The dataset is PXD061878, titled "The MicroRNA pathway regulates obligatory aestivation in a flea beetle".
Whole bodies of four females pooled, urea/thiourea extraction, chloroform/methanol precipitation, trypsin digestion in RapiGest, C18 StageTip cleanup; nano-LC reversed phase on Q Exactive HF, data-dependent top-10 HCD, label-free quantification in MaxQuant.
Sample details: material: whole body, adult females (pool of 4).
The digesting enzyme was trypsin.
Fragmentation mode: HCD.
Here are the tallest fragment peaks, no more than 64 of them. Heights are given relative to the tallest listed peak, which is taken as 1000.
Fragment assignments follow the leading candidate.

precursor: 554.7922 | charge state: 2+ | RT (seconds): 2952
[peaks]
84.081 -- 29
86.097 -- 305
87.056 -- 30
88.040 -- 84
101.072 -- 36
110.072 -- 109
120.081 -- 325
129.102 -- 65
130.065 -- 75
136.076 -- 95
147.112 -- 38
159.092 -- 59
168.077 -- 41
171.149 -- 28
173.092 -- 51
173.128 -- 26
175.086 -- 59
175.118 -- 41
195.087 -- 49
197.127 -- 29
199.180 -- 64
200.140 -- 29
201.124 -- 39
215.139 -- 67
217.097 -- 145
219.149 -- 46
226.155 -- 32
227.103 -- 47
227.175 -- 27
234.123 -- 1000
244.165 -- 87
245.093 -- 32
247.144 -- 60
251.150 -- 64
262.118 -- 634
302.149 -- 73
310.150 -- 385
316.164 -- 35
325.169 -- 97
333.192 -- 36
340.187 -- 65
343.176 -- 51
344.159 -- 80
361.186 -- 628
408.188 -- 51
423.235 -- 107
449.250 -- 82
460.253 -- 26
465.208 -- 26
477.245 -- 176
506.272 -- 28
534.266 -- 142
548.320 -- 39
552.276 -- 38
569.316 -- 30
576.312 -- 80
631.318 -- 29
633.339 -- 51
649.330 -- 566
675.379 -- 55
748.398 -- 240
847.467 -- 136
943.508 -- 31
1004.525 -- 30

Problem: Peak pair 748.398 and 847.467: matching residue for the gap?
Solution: A gap of 99.069 fits valine (V), residue mass 99.068.

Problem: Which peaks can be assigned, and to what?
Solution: 86.097 [imm. L/I], 87.056 [a1], 110.072 [imm. H], 120.081 [imm. F], 173.092 [y2], 195.087 [int(HG)], 197.127 [int(VP)], 219.149 [int(FV-CO)], 227.103 [int(PE)], 234.123 [a2], 245.093 [b2-NH3], 247.144 [int(FV)], 251.150 [int(LH)], 262.118 [b2], 310.150 [y3], 316.164 [y6-H2O++], 325.169 [y6++], 333.192 [a3], 340.187 [int(PEL)], 343.176 [b3-H2O], 344.159 [b3-NH3], 361.186 [b3], 423.235 [y4], 460.253 [b4], 477.245 [int(PELH)], 534.266 [y5-H2O], 552.276 [y5], 631.318 [y6-H2O], 649.330 [y6], 748.398 [y7], 847.467 [y8]

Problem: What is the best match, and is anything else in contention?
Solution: NFVVPELHGP 0.99

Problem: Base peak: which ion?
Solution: At m/z 234.123 the ion is a2, which denotes the first 2 residues (NF), charge 1+, minus CO.

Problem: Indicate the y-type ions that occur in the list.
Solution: y2, y3, y4, y5, y6, y7 and y8.